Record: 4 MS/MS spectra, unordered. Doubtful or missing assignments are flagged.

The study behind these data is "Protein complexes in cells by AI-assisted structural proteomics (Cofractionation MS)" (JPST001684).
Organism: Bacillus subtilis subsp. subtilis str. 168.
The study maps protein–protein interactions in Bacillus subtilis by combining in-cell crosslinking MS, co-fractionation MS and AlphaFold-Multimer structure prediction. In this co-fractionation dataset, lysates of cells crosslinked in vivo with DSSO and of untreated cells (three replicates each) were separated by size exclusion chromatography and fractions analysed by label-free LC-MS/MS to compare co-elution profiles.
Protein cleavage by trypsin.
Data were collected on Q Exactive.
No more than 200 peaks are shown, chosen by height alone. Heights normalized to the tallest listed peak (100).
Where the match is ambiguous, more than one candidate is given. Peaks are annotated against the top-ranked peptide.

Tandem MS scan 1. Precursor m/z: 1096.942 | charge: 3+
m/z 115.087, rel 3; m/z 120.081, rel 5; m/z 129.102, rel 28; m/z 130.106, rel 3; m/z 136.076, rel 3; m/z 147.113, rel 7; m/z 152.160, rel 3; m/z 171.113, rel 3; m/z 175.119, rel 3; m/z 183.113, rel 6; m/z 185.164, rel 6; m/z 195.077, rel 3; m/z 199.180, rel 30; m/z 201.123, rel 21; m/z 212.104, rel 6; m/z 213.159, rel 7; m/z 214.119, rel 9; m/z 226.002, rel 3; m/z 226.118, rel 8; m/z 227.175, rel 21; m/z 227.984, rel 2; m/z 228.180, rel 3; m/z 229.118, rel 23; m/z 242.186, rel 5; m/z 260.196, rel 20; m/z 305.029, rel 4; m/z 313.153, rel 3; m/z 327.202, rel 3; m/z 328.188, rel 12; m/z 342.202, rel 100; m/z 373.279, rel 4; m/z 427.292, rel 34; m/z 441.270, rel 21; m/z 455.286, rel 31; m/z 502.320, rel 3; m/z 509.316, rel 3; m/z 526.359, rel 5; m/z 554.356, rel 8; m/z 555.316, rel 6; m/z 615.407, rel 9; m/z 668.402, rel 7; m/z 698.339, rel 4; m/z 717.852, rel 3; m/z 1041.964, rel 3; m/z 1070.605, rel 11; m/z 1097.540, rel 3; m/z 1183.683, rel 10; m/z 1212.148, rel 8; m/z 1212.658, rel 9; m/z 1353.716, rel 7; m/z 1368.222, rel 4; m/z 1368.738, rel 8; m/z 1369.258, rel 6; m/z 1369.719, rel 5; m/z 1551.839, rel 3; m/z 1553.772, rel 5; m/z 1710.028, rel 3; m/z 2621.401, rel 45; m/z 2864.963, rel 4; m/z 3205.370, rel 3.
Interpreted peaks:
* 260.20 = y2 +KL
* 373.28 = y3 +I
* 502.32 = y4 +E
* 615.41 = y5 +I
* 1070.61 = y10
* 1183.68 = y11 +L
* 1212.15 = y22(2+)
* 2621.40 = y24 +PT
* 1368.22 = y25(2+) +N
* 227.18 = b2 +LI
* 342.20 = b3 +D
* 455.29 = b4 +I
* 554.36 = b5 +V
* 668.40 = b6 +N
* 242.19 = y2-18
* 199.18 = a2
* 427.29 = a4
* 526.36 = a5
* 183.11 = internal-TV-18
* 185.16 = internal-IV-28
* 201.12 = internal-TV
* 212.10 = internal-NP
* 213.16 = internal-IV
* 214.12 = internal-VN
* 226.12 = internal-PQ
* 229.12 = internal-ID
* 327.20 = internal-IVN
* 328.19 = internal-DIV
* 441.27 = internal-IDIV
* 228.18 = b2+i
* 1212.66 = y22(2+)+i
Proposed peptides:
  LIDIVNPTPQTVDALMRLDLPSGVDIEIKL 90%
Protein's organism: Bacillus subtilis
Residues the ladder does not order: P7-T8, P9-D19, P21-D25, K29-L30

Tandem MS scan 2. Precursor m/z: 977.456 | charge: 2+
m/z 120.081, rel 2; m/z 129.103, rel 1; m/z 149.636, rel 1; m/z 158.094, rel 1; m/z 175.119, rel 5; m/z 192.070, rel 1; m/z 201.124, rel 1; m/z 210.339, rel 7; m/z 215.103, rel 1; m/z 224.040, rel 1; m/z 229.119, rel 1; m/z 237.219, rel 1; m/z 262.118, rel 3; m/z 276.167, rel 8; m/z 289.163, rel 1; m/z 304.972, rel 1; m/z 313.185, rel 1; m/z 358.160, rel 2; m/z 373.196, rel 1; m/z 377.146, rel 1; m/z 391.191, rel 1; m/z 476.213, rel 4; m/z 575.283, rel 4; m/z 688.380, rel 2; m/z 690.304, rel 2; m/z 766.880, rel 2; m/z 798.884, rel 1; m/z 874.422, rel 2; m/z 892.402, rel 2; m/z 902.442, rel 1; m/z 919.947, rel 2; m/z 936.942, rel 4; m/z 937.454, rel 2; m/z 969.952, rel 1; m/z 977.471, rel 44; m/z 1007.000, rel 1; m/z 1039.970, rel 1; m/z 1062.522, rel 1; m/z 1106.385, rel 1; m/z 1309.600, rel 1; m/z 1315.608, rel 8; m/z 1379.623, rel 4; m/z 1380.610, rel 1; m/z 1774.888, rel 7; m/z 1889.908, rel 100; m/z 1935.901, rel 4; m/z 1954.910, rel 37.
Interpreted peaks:
* 175.12 = y1 +R
* 289.16 = y2 +N
* 575.28 = y6
* 688.38 = y7 +I
* 874.42 = y9 +GE
* 798.88 = y16(2+)
* 919.95 = y18(2+) +LE
* 229.12 = b2 +DL
* 358.16 = b3 +E
* 1379.62 = b13
* 690.30 = b13(2+)
* 158.09 = y1-17
* 766.88 = y16-64(2+)
* 1774.89 = y18-64
* 201.12 = a2
* 120.08 = imm. F
Proposed peptides:
  DLEFGTGGM[Oxidation]RGEIGAGTNR 90%
Protein's organism: Bacillus subtilis
Residues the ladder does not order: F4-R10, G11-E12, G14-T17

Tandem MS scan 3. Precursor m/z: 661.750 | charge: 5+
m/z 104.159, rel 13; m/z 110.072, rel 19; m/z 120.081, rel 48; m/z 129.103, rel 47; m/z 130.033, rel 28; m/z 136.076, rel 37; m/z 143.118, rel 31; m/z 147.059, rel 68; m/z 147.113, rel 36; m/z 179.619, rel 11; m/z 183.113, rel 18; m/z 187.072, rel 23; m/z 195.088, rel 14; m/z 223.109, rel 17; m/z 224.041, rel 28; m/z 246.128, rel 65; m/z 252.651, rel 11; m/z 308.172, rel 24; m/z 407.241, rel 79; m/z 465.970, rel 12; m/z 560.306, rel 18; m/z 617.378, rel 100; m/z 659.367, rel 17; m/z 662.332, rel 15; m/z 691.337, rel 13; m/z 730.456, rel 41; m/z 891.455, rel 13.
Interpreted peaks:
* 147.11 = y1 +K
* 560.31 = y5
* 659.37 = y6 +V
* 195.09 = b2 +HG
* 308.17 = b3 +I
* 407.24 = b4 +V
* 252.65 = b5(2+) +P
* 617.38 = b6 +I
* 730.46 = b7 +I
* 129.10 = y1-18
* 187.07 = internal-GE
* 110.07 = imm. H
Proposed peptides:
  HGIVPIIC[+71.0371]VGETLEEREAGKTNDLVADQVK 90%
Protein's organism: Bacillus subtilis

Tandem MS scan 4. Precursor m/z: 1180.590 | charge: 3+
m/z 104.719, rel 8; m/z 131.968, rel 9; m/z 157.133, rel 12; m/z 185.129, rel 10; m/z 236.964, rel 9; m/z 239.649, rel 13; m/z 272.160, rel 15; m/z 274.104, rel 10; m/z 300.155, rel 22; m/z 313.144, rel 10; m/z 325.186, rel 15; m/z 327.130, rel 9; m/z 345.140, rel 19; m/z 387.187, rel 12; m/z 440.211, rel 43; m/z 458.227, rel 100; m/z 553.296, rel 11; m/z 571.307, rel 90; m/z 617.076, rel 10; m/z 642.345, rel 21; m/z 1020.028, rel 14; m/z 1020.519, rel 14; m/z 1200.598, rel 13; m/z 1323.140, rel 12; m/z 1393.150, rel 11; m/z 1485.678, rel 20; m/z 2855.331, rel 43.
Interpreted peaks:
* 1020.03 = y20(2+)
* 185.13 = b2 +AL
* 300.16 = b3 +D
* 387.19 = b4 +S
* 458.23 = b5 +A
* 571.31 = b6 +I
* 440.21 = b5-18
* 553.30 = b6-18
* 157.13 = a2
* 272.16 = a3
* 274.10 = internal-DSA
* 325.19 = internal-VPAG
Proposed peptides:
  ALDSAIIAAADEC[+71.0371]SVPAGGALAVDRHEFAASVTNR 60%